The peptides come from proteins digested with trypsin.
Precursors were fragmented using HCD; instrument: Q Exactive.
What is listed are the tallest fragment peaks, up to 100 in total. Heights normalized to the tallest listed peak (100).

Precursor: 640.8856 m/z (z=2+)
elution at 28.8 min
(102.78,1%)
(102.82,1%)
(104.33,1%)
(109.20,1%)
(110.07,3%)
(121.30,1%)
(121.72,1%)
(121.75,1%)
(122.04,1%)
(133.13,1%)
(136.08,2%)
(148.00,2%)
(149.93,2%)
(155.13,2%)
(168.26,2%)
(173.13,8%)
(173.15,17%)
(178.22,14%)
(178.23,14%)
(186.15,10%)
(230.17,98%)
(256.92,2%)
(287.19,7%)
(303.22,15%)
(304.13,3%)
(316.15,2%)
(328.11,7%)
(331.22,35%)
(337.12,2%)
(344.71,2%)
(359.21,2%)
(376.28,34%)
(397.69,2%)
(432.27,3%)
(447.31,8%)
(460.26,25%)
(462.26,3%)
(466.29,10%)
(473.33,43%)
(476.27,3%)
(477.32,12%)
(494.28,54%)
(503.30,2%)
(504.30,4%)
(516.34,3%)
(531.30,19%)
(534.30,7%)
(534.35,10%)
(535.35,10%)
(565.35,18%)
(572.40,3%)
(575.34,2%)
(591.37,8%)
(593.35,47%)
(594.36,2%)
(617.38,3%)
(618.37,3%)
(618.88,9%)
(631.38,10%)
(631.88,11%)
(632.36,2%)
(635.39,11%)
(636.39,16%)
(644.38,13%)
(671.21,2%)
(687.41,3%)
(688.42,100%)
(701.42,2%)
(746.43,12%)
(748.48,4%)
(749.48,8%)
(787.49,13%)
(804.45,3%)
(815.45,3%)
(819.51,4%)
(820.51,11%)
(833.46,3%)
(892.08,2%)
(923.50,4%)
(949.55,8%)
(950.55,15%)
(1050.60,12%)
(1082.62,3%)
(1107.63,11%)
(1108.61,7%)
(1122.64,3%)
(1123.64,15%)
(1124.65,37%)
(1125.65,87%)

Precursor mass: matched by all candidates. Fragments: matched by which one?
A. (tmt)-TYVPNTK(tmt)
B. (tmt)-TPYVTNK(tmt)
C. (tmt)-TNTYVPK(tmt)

Selected: A, (tmt)-TYVPNTK(tmt). b and y ions matched to peaks: 11 for A, 4 for B and 5 for C.

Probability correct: 0.99
Marked peaks: y1 376.28; y2 477.32; y3 591.37; y4 688.42; y4(2+) 344.71; y5 787.49; y6 950.55; b1 331.22; b2 494.28; b3 593.35; b5 804.45; b2-18 476.27; b3-18 575.34; a1 303.22; a2 466.29; a3 565.35; precursor-18(2+) 631.88; immonium Y 136.08; intact tag 230.17
Apparently also in the isolation window: (tmt)-TEALTSAK(tmt) (2+, m/z 639.89): y2 447.31; b2 460.26; b3 531.30; y3 534.35; y4 635.39; b4 644.38; y5 748.48; y6 819.51